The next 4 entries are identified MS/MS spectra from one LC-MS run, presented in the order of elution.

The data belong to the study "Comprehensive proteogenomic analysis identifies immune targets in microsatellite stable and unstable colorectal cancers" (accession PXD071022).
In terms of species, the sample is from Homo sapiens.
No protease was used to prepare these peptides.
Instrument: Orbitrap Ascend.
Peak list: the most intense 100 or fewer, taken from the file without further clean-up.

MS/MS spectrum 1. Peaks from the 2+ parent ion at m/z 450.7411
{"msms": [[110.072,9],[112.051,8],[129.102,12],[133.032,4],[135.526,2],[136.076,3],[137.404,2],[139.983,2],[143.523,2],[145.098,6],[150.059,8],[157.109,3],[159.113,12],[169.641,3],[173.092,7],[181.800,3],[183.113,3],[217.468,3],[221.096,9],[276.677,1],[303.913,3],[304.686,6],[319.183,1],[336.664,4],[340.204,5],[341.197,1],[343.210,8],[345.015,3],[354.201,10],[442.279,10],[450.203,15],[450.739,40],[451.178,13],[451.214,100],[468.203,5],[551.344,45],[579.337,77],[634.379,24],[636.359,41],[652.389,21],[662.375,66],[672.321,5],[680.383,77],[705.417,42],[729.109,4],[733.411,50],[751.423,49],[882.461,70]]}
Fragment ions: [(150.059, "y1 +M"), (221.096, "y2 +A"), (343.210, "b3 +SVR"), (442.279, "b4 +V"), (579.337, "b5 +H"), (680.383, "b6 +T"), (751.423, "b7 +A"), (662.375, "b6-18"), (733.411, "b7-18"), (159.113, "a2"), (551.344, "a5"), (652.389, "a6"), (450.739, "parent(2+)"), (145.098, "internal TA-28"), (173.092, "internal TA"), (110.072, "imm(H)")]
Sequence: SVRVHTAM, confident, 99%

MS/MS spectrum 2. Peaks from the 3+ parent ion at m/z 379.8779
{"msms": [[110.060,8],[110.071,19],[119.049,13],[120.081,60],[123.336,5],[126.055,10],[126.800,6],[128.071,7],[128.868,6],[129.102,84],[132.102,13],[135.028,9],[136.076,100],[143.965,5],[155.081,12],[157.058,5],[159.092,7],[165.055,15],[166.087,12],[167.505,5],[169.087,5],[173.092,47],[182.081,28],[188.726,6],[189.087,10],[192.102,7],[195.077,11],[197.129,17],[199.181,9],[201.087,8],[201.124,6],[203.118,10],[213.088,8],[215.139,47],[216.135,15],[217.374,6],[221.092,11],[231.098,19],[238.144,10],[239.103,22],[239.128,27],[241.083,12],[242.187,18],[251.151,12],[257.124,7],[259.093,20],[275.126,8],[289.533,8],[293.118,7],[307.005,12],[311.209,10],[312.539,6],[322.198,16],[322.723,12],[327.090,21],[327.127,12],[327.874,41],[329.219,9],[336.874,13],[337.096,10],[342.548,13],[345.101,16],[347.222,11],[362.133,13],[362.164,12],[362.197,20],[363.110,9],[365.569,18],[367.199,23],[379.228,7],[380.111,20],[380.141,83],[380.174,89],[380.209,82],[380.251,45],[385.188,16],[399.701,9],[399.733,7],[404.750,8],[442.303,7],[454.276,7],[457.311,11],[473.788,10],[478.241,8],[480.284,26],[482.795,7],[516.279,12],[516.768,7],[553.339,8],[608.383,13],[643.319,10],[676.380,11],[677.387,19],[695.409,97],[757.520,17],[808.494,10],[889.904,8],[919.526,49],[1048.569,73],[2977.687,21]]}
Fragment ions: [(182.081, "y1 +Y"), (239.103, "y2 +G"), (367.199, "y3 +K"), (480.284, "y4 +L"), (608.383, "y5 +K"), (695.409, "y6 +S"), (808.494, "y7 +I"), (404.750, "y7(2+)"), (201.087, "b2 +AE"), (221.092, "y2-18"), (919.526, "y8-18"), (1048.569, "y9-18"), (173.092, "a2"), (311.209, "internal ISK-18"), (329.219, "internal ISK"), (442.303, "internal ISKL"), (457.311, "internal SKLK"), (136.076, "imm(Y)")]
Sequence: AEEISKLKGY, confident, 99%

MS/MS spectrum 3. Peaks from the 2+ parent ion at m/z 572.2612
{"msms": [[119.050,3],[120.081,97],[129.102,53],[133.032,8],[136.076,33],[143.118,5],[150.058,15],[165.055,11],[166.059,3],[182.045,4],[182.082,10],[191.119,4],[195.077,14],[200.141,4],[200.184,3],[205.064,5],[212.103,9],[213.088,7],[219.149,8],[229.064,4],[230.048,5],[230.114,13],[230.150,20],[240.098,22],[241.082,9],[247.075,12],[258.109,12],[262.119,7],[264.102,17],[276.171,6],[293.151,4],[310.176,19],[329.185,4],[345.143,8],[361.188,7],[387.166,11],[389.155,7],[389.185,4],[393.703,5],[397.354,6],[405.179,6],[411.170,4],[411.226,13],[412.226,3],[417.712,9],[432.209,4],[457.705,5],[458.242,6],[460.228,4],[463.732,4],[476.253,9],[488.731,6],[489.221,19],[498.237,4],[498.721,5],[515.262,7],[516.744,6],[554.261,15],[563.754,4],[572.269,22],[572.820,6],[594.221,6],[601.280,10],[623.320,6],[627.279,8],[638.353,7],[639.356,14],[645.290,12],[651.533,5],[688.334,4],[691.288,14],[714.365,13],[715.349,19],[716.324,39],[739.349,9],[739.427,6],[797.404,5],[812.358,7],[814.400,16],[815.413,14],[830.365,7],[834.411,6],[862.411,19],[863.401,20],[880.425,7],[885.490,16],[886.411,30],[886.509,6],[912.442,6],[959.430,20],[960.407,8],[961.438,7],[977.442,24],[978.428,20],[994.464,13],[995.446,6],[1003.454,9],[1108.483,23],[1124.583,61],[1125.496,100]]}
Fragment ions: [(150.058, "y1 +M"), (264.102, "y2 +N"), (411.170, "y3 +F"), (739.349, "y6 +KEA"), (886.411, "y7 +F"), (258.109, "b2 +QE"), (405.179, "b3 +F"), (880.425, "b7"), (994.464, "b8 +N"), (247.075, "y2-17"), (594.221, "y5-17"), (240.098, "b2-18"), (241.082, "b2-17"), (387.166, "b3-18"), (515.262, "b4-18"), (645.290, "b5-17"), (716.324, "b6-17"), (862.411, "b7-18"), (863.401, "b7-17"), (977.442, "b8-17"), (488.731, "b8-18(2+)"), (489.221, "b8-17(2+)"), (230.114, "a2"), (563.754, "parent-17(2+)"), (329.185, "internal KEA"), (476.253, "internal FKEA"), (120.081, "imm(F)")]
Sequence: QEFKEAFNM, confident, 99%

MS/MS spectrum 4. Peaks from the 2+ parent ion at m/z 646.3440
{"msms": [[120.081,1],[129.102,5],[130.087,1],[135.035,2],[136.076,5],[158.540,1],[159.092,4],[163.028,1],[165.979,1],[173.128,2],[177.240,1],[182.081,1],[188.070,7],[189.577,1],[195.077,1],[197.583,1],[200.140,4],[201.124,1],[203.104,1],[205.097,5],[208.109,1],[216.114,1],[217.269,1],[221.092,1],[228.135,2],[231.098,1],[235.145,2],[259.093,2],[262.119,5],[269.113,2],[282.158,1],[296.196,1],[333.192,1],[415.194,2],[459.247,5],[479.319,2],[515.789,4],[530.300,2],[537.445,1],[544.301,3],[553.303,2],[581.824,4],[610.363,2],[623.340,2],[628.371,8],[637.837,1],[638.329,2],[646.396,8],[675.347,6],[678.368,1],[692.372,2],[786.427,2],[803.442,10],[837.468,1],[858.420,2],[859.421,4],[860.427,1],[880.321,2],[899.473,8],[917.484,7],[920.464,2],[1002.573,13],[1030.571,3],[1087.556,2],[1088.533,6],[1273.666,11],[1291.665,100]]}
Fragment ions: [(205.097, "y1 +W"), (262.119, "y2 +G"), (581.824, "y9(2+)"), (259.093, "b2 +EE"), (415.194, "b3 +R"), (675.347, "b5 +FL"), (803.442, "b6 +K"), (917.484, "b7 +N"), (459.247, "b7(2+)"), (1030.571, "b8 +I"), (515.789, "b8(2+)"), (544.301, "b9(2+) +G"), (899.473, "b7-18"), (231.098, "a2"), (1002.573, "a8"), (637.837, "parent-17(2+)"), (120.081, "imm(F)"), (159.092, "imm(W)")]
Sequence: EERFLKNIGW, confident, 99%